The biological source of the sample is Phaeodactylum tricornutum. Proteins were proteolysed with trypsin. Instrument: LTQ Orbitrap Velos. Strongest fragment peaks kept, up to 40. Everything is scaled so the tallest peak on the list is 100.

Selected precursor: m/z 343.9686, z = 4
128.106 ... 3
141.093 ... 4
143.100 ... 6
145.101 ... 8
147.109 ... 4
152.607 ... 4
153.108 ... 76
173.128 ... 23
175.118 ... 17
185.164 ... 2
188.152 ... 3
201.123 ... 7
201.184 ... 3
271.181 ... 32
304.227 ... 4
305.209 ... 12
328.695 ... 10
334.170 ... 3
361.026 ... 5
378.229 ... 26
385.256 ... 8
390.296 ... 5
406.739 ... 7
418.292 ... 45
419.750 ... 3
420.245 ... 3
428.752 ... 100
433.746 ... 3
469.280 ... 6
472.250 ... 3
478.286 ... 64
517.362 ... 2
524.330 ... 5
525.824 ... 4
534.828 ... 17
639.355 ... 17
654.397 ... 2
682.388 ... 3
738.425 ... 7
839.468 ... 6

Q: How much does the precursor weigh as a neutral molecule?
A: Result 1371.845 Da; calc: (m/z − 1.00728) × 4.

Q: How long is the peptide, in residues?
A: 9 residues in total.

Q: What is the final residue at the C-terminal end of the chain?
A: R (arginine).

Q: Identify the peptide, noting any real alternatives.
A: [+304.2054]-LVTVDRPIR - confident, 99%

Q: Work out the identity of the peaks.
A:
* 175.12 = y1
* 385.26 = y3
* 271.18 = y4++
* 328.70 = y5++
* 378.23 = y6++
* 428.75 = y7++
* 478.29 = y8++
* 418.29 = b1
* 517.36 = b2
* 524.33 = y4-NH3
* 639.36 = y5-NH3
* 738.43 = y6-NH3
* 839.47 = y7-NH3
* 419.75 = y7-H2O++
* 469.28 = y8-H2O++
* 390.30 = a1
* 173.13 = int(VT-CO)
* 201.12 = int(VT)
* 472.25 = int(TVDR)
* 305.21 = whole tag